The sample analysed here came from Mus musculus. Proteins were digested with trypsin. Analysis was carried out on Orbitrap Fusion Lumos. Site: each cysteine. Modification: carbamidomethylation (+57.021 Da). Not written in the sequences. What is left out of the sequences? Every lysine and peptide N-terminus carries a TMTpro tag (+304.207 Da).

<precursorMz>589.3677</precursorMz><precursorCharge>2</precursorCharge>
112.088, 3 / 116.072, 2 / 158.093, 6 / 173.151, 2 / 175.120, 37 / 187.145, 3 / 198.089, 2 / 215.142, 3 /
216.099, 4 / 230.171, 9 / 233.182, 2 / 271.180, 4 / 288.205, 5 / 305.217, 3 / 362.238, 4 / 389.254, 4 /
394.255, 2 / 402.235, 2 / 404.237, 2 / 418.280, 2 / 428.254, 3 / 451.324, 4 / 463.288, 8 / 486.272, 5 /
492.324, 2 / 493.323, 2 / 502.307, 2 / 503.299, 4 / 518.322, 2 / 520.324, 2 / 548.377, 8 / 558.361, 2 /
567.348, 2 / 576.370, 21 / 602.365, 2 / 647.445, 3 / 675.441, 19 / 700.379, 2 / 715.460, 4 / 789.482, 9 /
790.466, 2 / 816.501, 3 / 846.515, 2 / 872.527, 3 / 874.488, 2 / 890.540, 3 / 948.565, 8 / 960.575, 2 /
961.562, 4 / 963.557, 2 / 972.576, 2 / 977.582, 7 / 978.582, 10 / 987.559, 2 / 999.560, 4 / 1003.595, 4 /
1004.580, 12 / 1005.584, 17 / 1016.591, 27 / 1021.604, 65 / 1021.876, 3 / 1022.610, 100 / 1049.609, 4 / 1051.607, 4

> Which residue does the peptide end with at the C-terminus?
Arginine, i.e. R.

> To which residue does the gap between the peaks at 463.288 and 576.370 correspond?
The spacing of 113.082 matches leucine or isoleucine (L/I), whose residue mass is 113.084.

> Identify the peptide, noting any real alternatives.
GTLVNTLR
Posterior probability: 0.99
Not ruled out: nothing close

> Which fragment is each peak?
112.088  imm(R-NH3)
158.093  y1-NH3
175.120  y1
271.180  y2-NH3
288.205  y2
305.217  intact tag
362.238  b1
389.254  y3
428.254  int TLVN
463.288  b2
486.272  y4-NH3
503.299  y4
548.377  a3
558.361  b3-H2O
576.370  b3
602.365  y5
647.445  a4
675.441  b4
715.460  y6
789.482  b5
816.501  y7
872.527  b6-H2O
890.540  b6

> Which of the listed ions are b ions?
b1, b2, b3, b4, b5 and b6.

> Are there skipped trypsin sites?
There are none.

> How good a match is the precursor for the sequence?
Against the calculated m/z of 589.3648, the error is +4.9 ppm.